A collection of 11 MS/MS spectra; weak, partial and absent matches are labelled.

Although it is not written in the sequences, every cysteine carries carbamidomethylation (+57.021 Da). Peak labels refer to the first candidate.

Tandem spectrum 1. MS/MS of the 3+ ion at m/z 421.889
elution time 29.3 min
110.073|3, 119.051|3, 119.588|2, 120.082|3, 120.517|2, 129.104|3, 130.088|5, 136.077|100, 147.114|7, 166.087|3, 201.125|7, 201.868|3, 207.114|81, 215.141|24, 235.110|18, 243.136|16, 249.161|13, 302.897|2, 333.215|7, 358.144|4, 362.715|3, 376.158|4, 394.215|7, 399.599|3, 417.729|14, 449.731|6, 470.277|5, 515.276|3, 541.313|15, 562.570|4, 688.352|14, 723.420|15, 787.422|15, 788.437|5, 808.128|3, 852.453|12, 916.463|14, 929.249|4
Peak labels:
| m/z | ion |
|---|---|
| 147.11 | y1 |
| 333.22 | y3 |
| 470.28 | y4 |
| 541.31 | y5 |
| 688.35 | y6 |
| 787.42 | y7 |
| 394.22 | y7++ |
| 916.46 | y8 |
| 515.28 | y9++ |
| 235.11 | b2 |
| 129.10 | y1-H2O |
| 130.09 | y1-NH3 |
| 723.42 | y7-CH4SO |
| 449.73 | y8-H2O++ |
| 207.11 | a2 |
| 215.14 | internal IE-CO |
| 243.14 | internal IE |
| 358.14 | internal EVM[Oxidation]-H2O |
| 376.16 | internal EVM[Oxidation] |
| 110.07 | imm(H) |
| 136.08 | imm(Y) |
Assignment: AYIEVM[Oxidation]AHSVK (prob. 0.99)

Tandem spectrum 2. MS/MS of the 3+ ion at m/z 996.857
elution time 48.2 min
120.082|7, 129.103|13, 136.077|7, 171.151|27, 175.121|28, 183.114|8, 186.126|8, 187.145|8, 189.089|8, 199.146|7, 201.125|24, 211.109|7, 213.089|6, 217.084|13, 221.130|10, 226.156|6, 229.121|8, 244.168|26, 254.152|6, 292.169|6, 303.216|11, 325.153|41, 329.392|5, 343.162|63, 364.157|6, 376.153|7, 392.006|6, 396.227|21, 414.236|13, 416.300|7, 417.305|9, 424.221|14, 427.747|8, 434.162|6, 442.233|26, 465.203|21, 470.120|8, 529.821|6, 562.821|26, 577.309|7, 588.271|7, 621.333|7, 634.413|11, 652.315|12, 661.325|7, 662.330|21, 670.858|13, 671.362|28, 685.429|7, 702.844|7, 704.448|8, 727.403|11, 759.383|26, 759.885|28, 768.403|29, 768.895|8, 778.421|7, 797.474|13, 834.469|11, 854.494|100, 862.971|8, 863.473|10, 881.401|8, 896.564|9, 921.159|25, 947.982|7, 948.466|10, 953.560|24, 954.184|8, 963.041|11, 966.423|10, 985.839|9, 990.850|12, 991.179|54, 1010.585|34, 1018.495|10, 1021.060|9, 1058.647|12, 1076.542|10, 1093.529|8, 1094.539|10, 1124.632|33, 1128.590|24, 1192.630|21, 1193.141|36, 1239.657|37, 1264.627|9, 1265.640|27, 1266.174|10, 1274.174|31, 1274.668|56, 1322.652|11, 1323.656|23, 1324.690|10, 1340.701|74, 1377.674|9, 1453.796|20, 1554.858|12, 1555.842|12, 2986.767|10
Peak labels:
| m/z | ion |
|---|---|
| 175.12 | y1 |
| 303.22 | y2 |
| 416.30 | y3 |
| 634.41 | y5 |
| 797.47 | y6 |
| 854.49 | y7 |
| 427.75 | y7++ |
| 953.56 | y8 |
| 1010.59 | y9 |
| 1124.63 | y10 |
| 562.82 | y10++ |
| 1239.66 | y11 |
| 1340.70 | y12 |
| 670.86 | y12++ |
| 1453.80 | y13 |
| 727.40 | y13++ |
| 1554.86 | y14 |
| 834.47 | y15++ |
| 862.97 | y16++ |
| 963.04 | y18++ |
| 1128.59 | y21++ |
| 1192.63 | y22++ |
| 1274.17 | y23++ |
| 229.12 | b2 |
| 343.16 | b3 |
| 442.23 | b4 |
| 1264.63 | b11 |
| 661.33 | b12++ |
| 768.40 | b14++ |
| 1018.50 | b19++ |
| 1076.54 | y20-NH3++ |
| 1265.64 | y23-NH3++ |
| 211.11 | b2-H2O |
| 325.15 | b3-H2O |
| 424.22 | b4-H2O |
| 588.27 | b5-NH3 |
| 652.32 | b12-H2O++ |
| 759.38 | b14-H2O++ |
| 759.89 | b14-NH3++ |
| 201.13 | a2 |
| 414.24 | a4 |
| 990.85 | prec-H2O+++ |
| 991.18 | prec-NH3+++ |
| 189.09 | internal SE-CO |
| 217.08 | internal SE |
| 292.17 | internal YK |
| 120.08 | imm(F) |
| 136.08 | imm(Y) |
| 863.47 | y16++ M+1 |
| 1193.14 | y22++ M+1 |
| 1274.67 | y23++ M+1 |
Assignment: EVNVYKSEDSLGLTITDNGVGYAFIKR (prob. 0.99)

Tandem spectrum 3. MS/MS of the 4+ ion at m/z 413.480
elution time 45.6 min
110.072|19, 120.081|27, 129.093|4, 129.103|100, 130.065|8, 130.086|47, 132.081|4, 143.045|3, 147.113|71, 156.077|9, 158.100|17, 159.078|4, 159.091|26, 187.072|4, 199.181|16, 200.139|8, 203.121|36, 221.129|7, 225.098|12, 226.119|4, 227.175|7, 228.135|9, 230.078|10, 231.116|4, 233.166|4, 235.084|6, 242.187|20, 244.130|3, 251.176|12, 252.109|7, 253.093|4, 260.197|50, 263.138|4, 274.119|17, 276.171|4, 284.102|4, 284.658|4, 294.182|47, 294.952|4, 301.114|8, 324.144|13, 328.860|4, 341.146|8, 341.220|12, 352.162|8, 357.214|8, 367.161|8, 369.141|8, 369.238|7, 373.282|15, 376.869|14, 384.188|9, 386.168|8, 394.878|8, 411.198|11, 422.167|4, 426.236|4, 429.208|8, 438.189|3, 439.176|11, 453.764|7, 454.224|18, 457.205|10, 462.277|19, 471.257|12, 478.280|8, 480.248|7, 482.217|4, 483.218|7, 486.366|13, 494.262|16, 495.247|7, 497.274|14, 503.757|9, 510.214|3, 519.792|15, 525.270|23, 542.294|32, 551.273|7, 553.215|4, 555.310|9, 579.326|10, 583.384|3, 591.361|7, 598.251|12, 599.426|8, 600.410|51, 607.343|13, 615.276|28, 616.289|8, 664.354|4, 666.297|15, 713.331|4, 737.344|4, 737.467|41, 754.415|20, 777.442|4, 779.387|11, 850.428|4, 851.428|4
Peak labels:
| m/z | ion |
|---|---|
| 147.11 | y1 |
| 260.20 | y2 |
| 373.28 | y3 |
| 486.37 | y4 |
| 600.41 | y5 |
| 737.47 | y6 |
| 369.24 | y6++ |
| 462.28 | y7++ |
| 519.79 | y8++ |
| 555.31 | y9++ |
| 242.19 | b2 |
| 357.21 | b3 |
| 471.26 | b4 |
| 542.29 | b5 |
| 129.10 | y1-H2O |
| 130.09 | y1-NH3 |
| 583.38 | y5-NH3 |
| 453.76 | y7-NH3++ |
| 525.27 | b5-NH3 |
| 263.14 | b5-NH3++ |
| 301.11 | internal DNA |
| 341.22 | internal NLI |
| 429.21 | internal KDNA |
| 438.19 | internal WHN |
| 439.18 | internal DWH |
| 478.28 | internal HNLI |
| 510.21 | internal ADWH |
| 551.27 | internal WHNL |
| 553.22 | internal DWHN |
| 110.07 | imm(H) |
| 159.09 | imm(W) |
Assignment: IKDNAADWHNLILK (prob. 0.99)

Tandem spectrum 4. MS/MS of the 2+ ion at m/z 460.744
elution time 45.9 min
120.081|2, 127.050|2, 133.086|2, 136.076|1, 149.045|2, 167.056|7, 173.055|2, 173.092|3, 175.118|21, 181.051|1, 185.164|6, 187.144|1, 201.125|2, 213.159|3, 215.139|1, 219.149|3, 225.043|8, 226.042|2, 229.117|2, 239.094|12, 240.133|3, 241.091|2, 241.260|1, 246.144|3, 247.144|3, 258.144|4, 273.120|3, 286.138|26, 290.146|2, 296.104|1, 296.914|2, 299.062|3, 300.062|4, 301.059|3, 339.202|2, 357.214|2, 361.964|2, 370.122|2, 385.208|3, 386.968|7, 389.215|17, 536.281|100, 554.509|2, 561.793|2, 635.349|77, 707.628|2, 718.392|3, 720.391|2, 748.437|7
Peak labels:
| m/z | ion |
|---|---|
| 175.12 | y1 |
| 290.15 | y2 |
| 389.22 | y3 |
| 536.28 | y4 |
| 635.35 | y5 |
| 748.44 | y6 |
| 173.06 | b2 |
| 286.14 | b3 |
| 385.21 | b4 |
| 273.12 | y2-NH3 |
| 258.14 | a3 |
| 357.21 | a4 |
| 185.16 | internal IV-CO |
| 201.13 | internal DI-CO |
| 213.16 | internal IV |
| 219.15 | internal VF-CO |
| 229.12 | internal DI |
| 247.14 | internal VF |
| 120.08 | imm(F) |
Assignment: GDIVFVDR (prob. 0.99)

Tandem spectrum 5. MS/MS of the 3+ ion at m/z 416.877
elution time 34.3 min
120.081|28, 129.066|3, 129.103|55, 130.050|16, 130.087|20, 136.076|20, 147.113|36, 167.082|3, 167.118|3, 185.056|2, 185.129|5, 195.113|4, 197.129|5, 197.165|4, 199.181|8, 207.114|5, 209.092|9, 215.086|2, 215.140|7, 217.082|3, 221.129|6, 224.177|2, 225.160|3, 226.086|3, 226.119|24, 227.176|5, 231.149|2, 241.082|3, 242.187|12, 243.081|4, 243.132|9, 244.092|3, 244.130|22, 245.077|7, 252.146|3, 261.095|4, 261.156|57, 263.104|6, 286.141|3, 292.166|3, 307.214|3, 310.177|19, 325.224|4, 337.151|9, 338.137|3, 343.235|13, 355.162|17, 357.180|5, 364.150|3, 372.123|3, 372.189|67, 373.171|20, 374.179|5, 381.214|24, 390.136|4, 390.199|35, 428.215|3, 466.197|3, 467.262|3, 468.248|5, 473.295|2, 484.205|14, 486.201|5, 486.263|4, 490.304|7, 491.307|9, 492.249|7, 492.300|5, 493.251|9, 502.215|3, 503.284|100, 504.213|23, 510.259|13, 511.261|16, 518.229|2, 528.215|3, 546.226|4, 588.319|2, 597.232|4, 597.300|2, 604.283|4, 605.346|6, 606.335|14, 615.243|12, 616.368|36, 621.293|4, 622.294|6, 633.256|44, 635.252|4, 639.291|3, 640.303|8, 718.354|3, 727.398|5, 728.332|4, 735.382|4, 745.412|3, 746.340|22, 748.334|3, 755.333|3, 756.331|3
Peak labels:
| m/z | ion |
|---|---|
| 147.11 | y1 |
| 261.16 | y2 |
| 390.20 | y3 |
| 503.28 | y4 |
| 252.15 | y4++ |
| 616.37 | y5 |
| 745.41 | y6 |
| 244.13 | b2 |
| 373.17 | b3 |
| 504.21 | b4 |
| 633.26 | b5 |
| 746.34 | b6 |
| 129.10 | y1-H2O |
| 130.09 | y1-NH3 |
| 372.19 | y3-H2O |
| 727.40 | y6-H2O |
| 226.12 | b2-H2O |
| 355.16 | b3-H2O |
| 486.20 | b4-H2O |
| 615.24 | b5-H2O |
| 728.33 | b6-H2O |
| 199.18 | internal LL-CO |
| 227.18 | internal LL |
| 244.09 | internal EN |
| 357.18 | internal LEN |
| 372.12 | internal Q[Deamidated]ME-H2O |
| 390.14 | internal Q[Deamidated]ME |
| 518.23 | internal KQ[Deamidated]ME |
Assignment: DKQ[Deamidated]MELLENK (prob. 0.99)

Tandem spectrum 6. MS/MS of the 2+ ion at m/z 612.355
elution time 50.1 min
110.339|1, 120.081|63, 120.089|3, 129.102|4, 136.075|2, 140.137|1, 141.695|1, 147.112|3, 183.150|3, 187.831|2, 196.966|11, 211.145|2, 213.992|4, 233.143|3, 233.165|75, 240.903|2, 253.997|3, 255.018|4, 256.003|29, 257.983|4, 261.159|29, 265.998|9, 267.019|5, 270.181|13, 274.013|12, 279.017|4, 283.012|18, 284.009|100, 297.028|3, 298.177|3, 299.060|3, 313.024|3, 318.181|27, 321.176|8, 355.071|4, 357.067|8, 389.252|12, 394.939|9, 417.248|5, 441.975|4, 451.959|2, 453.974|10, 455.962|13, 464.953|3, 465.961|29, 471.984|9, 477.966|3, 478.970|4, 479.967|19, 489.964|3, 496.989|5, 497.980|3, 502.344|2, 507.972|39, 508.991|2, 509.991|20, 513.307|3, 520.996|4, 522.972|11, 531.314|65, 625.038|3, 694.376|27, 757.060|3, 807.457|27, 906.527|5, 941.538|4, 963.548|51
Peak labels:
| m/z | ion |
|---|---|
| 147.11 | y1 |
| 321.18 | y3 |
| 531.31 | y5 |
| 694.38 | y6 |
| 807.46 | y7 |
| 906.53 | y8 |
| 963.55 | y9 |
| 261.16 | b2 |
| 318.18 | b3 |
| 417.25 | b4 |
| 129.10 | y1-H2O |
| 513.31 | y5-H2O |
| 233.17 | a2 |
| 389.25 | a4 |
| 183.15 | internal PL-CO |
| 211.15 | internal PL |
| 270.18 | internal LGV |
| 298.18 | internal PLS |
| 120.08 | imm(F) |
| 136.08 | imm(Y) |
Assignment: FLGVLYPLSSK (prob. 0.99)

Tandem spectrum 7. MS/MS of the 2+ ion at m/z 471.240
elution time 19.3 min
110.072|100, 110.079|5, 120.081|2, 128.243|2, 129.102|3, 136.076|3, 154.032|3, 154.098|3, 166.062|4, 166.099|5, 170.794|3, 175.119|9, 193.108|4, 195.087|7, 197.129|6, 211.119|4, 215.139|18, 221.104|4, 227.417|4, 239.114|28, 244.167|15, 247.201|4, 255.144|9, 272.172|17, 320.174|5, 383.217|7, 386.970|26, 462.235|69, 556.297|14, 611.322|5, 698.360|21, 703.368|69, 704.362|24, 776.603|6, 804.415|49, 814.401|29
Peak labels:
| m/z | ion |
|---|---|
| 175.12 | y1 |
| 272.17 | y2 |
| 556.30 | y4 |
| 703.37 | y5 |
| 804.42 | y6 |
| 239.11 | b2 |
| 255.14 | y2-NH3 |
| 221.10 | b2-H2O |
| 211.12 | a2 |
| 462.24 | prec-H2O++ |
| 110.07 | imm(H) |
| 120.08 | imm(F) |
Assignment: HTFFHPR (prob. 0.99)

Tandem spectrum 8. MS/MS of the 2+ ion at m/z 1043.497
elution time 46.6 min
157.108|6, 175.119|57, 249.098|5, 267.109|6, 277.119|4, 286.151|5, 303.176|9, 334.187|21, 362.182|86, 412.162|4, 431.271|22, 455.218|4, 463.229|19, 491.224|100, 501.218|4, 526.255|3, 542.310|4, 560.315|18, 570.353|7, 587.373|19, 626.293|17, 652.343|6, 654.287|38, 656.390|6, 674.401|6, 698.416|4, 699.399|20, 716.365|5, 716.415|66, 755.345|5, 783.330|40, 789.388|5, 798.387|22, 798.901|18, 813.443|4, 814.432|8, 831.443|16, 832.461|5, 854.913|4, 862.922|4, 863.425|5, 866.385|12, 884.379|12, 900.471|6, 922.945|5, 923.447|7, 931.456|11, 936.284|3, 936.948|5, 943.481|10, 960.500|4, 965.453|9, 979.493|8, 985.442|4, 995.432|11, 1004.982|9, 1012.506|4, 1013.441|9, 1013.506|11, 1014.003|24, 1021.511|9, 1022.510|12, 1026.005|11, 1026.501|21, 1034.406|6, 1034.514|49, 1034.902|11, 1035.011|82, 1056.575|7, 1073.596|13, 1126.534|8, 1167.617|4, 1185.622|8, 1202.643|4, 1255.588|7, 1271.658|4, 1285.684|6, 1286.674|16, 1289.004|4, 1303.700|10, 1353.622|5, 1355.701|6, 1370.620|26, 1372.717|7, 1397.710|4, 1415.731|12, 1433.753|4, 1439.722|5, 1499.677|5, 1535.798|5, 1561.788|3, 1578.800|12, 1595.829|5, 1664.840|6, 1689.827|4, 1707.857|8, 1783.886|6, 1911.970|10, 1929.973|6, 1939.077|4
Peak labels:
| m/z | ion |
|---|---|
| 175.12 | y1 |
| 303.18 | y2 |
| 431.27 | y3 |
| 587.37 | y4 |
| 716.42 | y5 |
| 831.44 | y6 |
| 798.39 | y12++ |
| 362.18 | b3 |
| 491.22 | b4 |
| 654.29 | b5 |
| 783.33 | b6 |
| 884.38 | b7 |
| 157.11 | y1-H2O |
| 286.15 | y2-NH3 |
| 789.39 | y12-H2O++ |
| 334.19 | a3 |
| 463.23 | a4 |
| 626.29 | a5 |
| 249.10 | internal HE-H2O |
| 267.11 | internal HE |
Assignment: [Gln->pyro-Glu]-QLHEYETELEDERKQR (prob. 0.99)

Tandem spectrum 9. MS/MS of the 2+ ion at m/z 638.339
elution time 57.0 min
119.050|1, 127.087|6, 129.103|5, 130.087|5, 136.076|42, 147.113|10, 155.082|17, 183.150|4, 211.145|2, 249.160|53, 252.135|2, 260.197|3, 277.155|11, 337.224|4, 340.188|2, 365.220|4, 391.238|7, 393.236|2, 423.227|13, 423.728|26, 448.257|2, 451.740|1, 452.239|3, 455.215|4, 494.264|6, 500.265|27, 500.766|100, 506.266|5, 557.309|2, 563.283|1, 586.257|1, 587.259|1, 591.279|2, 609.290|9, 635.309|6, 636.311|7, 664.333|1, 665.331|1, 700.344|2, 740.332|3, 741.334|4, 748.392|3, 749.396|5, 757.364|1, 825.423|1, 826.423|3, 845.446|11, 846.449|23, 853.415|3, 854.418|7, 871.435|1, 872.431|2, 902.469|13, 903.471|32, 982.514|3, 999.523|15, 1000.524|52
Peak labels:
| m/z | ion |
|---|---|
| 147.11 | y1 |
| 260.20 | y2 |
| 391.24 | y3 |
| 506.27 | y4 |
| 635.31 | y5 |
| 748.39 | y6 |
| 845.45 | y7 |
| 423.23 | y7++ |
| 902.47 | y8 |
| 451.74 | y8++ |
| 999.52 | y9 |
| 500.27 | y9++ |
| 277.16 | b2 |
| 129.10 | y1-H2O |
| 130.09 | y1-NH3 |
| 249.16 | a2 |
| 252.14 | internal PGP |
| 340.19 | internal PLQ[Deamidated] |
| 365.22 | internal LPGP |
| 455.22 | internal PLQ[Deamidated]D |
| 494.26 | internal PGPLQ[Deamidated] |
| 586.26 | internal PLQ[Deamidated]DM |
| 609.29 | internal PGPLQ[Deamidated]D |
| 136.08 | imm(Y) |
Assignment: YLPGPLQ[Deamidated]DMLK (prob. 0.99)

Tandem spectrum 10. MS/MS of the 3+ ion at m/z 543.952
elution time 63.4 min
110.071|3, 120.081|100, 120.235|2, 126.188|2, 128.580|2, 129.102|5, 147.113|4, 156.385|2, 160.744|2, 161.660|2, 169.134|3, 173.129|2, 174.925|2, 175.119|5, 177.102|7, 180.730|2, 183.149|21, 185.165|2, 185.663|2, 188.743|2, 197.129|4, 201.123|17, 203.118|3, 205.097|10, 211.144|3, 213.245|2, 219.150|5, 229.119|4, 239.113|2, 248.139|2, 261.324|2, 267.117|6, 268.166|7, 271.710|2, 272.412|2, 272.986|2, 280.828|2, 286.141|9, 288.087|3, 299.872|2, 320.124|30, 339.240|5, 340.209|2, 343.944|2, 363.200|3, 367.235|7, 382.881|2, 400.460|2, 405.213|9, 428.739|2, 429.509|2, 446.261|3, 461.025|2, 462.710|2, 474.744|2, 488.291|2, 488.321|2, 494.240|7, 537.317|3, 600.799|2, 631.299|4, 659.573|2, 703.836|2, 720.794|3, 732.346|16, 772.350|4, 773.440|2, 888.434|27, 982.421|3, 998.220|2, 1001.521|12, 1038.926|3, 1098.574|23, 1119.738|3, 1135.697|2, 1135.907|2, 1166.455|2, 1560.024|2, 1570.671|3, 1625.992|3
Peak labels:
| m/z | ion |
|---|---|
| 175.12 | y1 |
| 363.20 | y3 |
| 494.24 | y4 |
| 631.30 | y5 |
| 732.35 | y6 |
| 888.43 | y8 |
| 1001.52 | y9 |
| 1098.57 | y10 |
| 205.10 | b2 |
| 320.12 | b3 |
| 239.11 | y4-NH3++ |
| 177.10 | a2 |
| 169.13 | internal VP-CO |
| 173.13 | internal VT-CO |
| 183.15 | internal PL-CO |
| 197.13 | internal VP |
| 201.12 | internal VT |
| 211.14 | internal PL |
| 229.12 | internal DI |
| 268.17 | internal PLG |
| 286.14 | internal GDI |
| 367.24 | internal VPLG |
| 110.07 | imm(H) |
| 120.08 | imm(F) |
Assignment: FGDIVPLGVTHMTSR (prob. 0.99)

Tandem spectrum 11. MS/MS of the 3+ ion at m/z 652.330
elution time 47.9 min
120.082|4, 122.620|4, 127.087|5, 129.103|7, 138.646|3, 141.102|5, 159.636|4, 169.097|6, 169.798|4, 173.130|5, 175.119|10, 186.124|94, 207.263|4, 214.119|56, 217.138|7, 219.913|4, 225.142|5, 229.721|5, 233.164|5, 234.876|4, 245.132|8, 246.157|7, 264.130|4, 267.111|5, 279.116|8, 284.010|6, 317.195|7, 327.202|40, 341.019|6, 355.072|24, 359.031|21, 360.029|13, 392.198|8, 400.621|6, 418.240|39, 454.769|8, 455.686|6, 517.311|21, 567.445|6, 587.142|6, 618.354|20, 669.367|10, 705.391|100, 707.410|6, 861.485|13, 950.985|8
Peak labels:
| m/z | ion |
|---|---|
| 175.12 | y1 |
| 246.16 | y2 |
| 317.20 | y3 |
| 418.24 | y4 |
| 517.31 | y5 |
| 618.35 | y6 |
| 705.39 | y7 |
| 861.49 | y9 |
| 214.12 | b2 |
| 327.20 | b3 |
| 186.12 | a2 |
| 217.14 | internal IM-CO |
| 245.13 | internal IM |
| 279.12 | internal MF |
| 392.20 | internal IMF |
| 120.08 | imm(F) |
Assignment: NVIMFLGDGM[Oxidation]GVSTVTAAR (prob. 0.75); NVIM[Oxidation]FLGDGMGVSTVTAAR (prob. 0.20)
The doubt is over which residue is modified.

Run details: The sample was obtained from Homo sapiens. Digest: trypsin. Frag. method: HCD.